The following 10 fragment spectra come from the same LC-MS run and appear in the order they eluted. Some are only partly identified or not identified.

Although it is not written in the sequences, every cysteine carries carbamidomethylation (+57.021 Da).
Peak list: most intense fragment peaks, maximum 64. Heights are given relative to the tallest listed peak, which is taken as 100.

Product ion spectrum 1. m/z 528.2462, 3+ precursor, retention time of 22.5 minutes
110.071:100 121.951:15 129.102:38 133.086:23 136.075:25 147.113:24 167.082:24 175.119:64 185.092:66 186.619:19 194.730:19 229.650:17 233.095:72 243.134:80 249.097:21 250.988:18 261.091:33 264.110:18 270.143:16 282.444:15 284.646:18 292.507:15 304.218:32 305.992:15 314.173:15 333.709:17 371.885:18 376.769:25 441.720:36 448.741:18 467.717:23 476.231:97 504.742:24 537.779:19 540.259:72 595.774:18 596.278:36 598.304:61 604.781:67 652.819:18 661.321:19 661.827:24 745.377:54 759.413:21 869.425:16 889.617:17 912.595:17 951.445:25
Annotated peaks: none made
Proposed sequence: unknown
Precursor neutral mass: 1581.717 Da

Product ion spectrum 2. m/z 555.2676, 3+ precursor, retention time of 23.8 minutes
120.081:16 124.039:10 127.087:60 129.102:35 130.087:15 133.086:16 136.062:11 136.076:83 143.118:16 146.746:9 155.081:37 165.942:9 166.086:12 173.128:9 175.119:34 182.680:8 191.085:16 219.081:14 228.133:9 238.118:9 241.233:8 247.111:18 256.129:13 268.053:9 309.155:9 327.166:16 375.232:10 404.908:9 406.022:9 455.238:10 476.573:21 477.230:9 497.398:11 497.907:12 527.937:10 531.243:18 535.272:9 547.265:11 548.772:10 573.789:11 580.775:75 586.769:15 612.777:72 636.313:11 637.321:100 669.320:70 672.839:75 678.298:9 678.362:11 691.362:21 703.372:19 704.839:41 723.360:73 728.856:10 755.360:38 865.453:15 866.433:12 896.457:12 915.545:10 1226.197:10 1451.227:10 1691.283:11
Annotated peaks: y1 +R (175.119); y4 +GM(ox)R (535.272); y11^2+ (612.777); y12^2+ +I (669.320); y13^2+ +A (704.839); y14^2+ +T (755.360); b2 +GP (155.081); b3 +T (256.129); b4 +A (327.166); y11-CH4SO^2+ (580.775); y12-CH4SO^2+ (637.321); y13-CH4SO^2+ (672.839); y14-CH4SO^2+ (723.360); b3-H2O (238.118); b4-H2O (309.155); a2 (127.087); a3 (228.133)
Proposed sequence: GPTAIVM(ox)GAEGEGM(ox)RR
Match probability: 0.90
Could also be: n/a
Modifications: oxidation on M7 and oxidation on M14
Theoretical neutral mass: 1662.7818 Da
From protein: 23S rRNA (guanosine-2'-O-)-methyltransferase RlmB (spoU, Q0K977)
Precursor neutral mass: 1662.781 Da

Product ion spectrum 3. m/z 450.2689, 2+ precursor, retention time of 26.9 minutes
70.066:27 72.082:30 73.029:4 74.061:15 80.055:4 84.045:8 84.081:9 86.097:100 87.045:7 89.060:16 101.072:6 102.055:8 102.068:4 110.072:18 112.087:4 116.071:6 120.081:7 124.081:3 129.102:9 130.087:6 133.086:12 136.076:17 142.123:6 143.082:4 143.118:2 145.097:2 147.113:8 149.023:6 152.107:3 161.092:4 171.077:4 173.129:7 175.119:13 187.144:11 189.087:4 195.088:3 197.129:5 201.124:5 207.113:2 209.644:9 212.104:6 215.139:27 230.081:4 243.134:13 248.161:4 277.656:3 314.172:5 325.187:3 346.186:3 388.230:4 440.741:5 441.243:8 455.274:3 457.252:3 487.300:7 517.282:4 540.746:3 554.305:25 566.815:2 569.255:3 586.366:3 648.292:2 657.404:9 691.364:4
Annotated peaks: y1 +R (175.119); y4 +AAA (388.230); y5 +V (487.300); y6 +V (586.366); y7 +A (657.404); b2 +LE (243.134); b3 +A (314.172); a2 (215.139); Imm-V (72.082); Imm-E-H2O (84.045); Imm-L/I (86.097); Imm-E (102.055); Imm-R-NH3 (112.087)
Proposed sequence: LEAVVAAAR
Match probability: 0.75
Could also be: n/a
Precursor neutral mass: 898.523 Da

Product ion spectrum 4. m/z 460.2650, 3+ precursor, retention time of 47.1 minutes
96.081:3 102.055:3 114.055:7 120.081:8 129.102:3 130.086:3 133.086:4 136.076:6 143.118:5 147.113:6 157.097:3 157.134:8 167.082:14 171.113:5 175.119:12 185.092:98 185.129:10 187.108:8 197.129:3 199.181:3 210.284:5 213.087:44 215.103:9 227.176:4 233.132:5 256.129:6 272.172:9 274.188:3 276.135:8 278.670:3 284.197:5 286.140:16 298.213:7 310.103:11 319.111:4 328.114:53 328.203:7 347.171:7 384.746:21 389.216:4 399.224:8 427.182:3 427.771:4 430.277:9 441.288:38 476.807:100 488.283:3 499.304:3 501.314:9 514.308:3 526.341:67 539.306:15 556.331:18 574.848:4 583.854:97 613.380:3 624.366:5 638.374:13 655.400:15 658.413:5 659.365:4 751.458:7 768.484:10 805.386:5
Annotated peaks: none made
Proposed sequence: unassigned
Precursor neutral mass: 1377.773 Da

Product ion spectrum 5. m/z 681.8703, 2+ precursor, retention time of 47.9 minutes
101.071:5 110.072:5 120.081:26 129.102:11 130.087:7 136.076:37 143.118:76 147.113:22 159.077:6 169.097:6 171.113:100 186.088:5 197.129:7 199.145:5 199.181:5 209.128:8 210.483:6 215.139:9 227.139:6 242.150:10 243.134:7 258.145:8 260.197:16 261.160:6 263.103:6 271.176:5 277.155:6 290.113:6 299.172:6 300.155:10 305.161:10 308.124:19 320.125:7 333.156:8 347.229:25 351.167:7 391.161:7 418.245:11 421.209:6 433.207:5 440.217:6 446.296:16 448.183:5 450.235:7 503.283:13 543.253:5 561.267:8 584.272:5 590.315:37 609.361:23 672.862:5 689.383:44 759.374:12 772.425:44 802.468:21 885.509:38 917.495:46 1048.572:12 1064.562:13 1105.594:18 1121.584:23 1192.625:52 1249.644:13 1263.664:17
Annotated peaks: y1 +K (147.113); y2 +L (260.197); y5 +GGE (503.283); y6 +S (590.315); y7 +V (689.383); y8 +I (802.468); y9 +D (917.495); y10 +F (1064.562); y11 +G (1121.584); y12 +A (1192.625); y13 +G (1249.644); b2 +LG (171.113); b3 +A (242.150); b4 +G (299.172); b6 +FD (561.267); y1-H2O (129.102); y1-NH3 (130.087); b6-H2O (543.253); a2 (143.118); a4 (271.176); precursor-H2O^2+ (672.862); int(GAG) (186.088); int(EL-CO) (215.139); int(EL) (243.134); int(FD) (263.103); int(GEL) (300.155); int(GFD) (320.125); int(GAGF) (333.156); int(AGFD) (391.161); int(GFDI) (433.207); Imm-F (120.081)
Proposed sequence: LGAGFDIVSGGELK
Match probability: 0.99
Could also be: n/a
Modifications: none
Theoretical neutral mass: 1361.7191 Da
From protein: Diaminopimelate decarboxylase (lysA2, Q0K660)
Precursor neutral mass: 1361.726 Da

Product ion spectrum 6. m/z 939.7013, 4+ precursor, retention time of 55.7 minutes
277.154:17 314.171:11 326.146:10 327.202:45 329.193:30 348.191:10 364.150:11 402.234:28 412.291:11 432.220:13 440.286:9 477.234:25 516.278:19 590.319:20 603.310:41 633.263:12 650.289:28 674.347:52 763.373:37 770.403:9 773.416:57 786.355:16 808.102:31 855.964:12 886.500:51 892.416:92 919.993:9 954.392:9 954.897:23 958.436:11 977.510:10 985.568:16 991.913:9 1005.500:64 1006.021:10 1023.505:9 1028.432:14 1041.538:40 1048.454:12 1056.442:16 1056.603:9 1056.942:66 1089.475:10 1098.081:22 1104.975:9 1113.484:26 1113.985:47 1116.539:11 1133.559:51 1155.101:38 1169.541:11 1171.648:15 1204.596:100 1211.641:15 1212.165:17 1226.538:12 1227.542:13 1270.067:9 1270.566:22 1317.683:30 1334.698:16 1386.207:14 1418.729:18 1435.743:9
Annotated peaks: none made
Proposed sequence: no peptide assigned
Precursor neutral mass: 3754.776 Da
Some peaks fit a peptide that may have been co-isolated: SDKPVVVVGSM(ox)RPGTALGADGALNLYDAVLVASNPASK/4 at m/z 939.75, with y4 (402.234); y5 (516.278); y6 (603.310); y7 (674.347); y8 (773.416); y9 (886.500); y10 (985.568); y11 (1056.603); y13 (1334.698)

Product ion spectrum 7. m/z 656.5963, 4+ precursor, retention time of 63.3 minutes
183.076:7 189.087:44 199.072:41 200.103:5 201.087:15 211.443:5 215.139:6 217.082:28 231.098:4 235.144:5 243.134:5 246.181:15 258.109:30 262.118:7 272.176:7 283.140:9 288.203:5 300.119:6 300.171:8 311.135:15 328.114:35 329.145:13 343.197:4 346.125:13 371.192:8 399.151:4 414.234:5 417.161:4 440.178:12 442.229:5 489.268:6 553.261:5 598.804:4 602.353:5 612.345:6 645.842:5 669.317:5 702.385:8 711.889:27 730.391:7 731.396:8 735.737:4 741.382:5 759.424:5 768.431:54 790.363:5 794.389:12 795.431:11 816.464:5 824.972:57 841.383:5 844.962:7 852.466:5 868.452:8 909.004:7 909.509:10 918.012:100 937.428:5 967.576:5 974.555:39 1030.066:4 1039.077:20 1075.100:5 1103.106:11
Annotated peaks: none made
Proposed sequence: unassigned
Precursor neutral mass: 2622.356 Da

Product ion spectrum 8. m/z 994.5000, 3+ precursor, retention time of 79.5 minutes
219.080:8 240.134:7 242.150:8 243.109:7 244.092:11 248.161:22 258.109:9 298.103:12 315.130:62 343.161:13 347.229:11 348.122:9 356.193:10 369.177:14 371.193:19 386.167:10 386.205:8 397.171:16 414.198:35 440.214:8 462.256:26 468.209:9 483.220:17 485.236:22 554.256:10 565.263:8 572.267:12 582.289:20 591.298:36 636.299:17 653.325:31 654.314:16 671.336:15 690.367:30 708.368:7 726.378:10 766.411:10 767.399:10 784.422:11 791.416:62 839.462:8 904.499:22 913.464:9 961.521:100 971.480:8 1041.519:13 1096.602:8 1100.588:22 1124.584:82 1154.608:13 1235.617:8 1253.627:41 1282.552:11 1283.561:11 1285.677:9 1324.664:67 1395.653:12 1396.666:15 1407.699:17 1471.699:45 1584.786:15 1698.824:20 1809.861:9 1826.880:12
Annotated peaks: none made
Proposed sequence: unassigned
Precursor neutral mass: 2980.478 Da

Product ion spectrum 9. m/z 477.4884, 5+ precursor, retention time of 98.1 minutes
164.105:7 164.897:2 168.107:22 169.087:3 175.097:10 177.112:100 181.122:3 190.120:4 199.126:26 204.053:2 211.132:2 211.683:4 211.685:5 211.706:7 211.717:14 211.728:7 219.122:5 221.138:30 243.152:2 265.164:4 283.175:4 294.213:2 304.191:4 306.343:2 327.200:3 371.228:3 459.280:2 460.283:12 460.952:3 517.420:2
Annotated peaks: none made
Proposed sequence: no reliable match
Precursor neutral mass: 2382.406 Da

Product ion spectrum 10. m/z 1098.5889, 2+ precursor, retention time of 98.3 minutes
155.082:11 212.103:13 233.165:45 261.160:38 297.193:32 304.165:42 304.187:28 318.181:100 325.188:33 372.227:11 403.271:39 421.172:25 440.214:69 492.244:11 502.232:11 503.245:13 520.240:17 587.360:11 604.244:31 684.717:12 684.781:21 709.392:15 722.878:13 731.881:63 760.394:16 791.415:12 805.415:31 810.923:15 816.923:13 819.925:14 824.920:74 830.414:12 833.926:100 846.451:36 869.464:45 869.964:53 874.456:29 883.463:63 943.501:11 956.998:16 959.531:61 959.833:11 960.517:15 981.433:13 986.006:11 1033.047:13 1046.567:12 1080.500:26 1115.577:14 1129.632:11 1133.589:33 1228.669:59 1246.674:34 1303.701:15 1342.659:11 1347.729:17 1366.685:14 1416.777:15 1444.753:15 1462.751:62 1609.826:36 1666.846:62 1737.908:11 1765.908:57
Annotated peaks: none made
Proposed sequence: none found
Precursor neutral mass: 2195.163 Da

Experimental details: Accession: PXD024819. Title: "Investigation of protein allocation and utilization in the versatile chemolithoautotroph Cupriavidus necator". The sample under study is from Cupriavidus necator H16. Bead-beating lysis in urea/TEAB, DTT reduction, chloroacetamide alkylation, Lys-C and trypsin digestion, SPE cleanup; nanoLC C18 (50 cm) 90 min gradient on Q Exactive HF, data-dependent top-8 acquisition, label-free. Sample conditions: strain: H16 (DSM 428); genome: GCA_000009285.2; material: whole cells; setting: chemostat steady state; medium: minimal medium, ammonium limitation (fructose carbon source); dilution rate: 0.25 per hour. Cleavage enzyme: trypsin. The spectra come from Q Exactive HF, and fragmentation was by HCD.